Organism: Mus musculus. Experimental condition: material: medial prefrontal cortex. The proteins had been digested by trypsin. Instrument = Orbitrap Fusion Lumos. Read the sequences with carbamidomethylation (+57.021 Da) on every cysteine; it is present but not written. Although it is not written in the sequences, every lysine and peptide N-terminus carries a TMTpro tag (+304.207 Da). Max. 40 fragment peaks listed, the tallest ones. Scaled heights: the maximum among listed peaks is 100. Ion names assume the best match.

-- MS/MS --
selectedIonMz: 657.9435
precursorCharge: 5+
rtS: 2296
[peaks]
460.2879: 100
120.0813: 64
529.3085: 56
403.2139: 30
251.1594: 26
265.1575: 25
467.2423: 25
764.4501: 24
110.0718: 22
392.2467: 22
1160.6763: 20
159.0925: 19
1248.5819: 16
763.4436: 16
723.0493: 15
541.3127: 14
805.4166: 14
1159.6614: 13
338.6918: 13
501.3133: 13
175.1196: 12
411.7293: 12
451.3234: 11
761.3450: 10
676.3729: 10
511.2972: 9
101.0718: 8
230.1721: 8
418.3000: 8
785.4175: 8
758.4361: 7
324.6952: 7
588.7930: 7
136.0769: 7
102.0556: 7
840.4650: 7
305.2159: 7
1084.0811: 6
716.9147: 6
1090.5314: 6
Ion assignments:
460.2879 → y5++
120.0813 → F immonium
529.3085 → b2
403.2139 → b4++
265.1575 → b2++
467.2423 → b5++
110.0718 → H immonium
392.2467 → b1
159.0925 → W immonium
723.0493 → y16+++
805.4166 → b4
338.6918 → b3++
501.3133 → a2
175.1196 → y1
676.3729 → b3
511.2972 → b2-H2O
101.0718 → Q immonium
588.7930 → b7++
102.0556 → E immonium
840.4650 → y11++
305.2159 → tag ion
1084.0811 → y16++
Candidates, best first: {"SHFEQWGTLTDCVVMRDPNTKR": "highly likely"}
PTMs: only the fixed ones; Elemental formula: C130[13C]14H227N37[15N]4O42S2; Calculated mass: 3284.6680 Da; Precursor error: +4.0 ppm; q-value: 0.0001; Observed mass: 3284.681 Da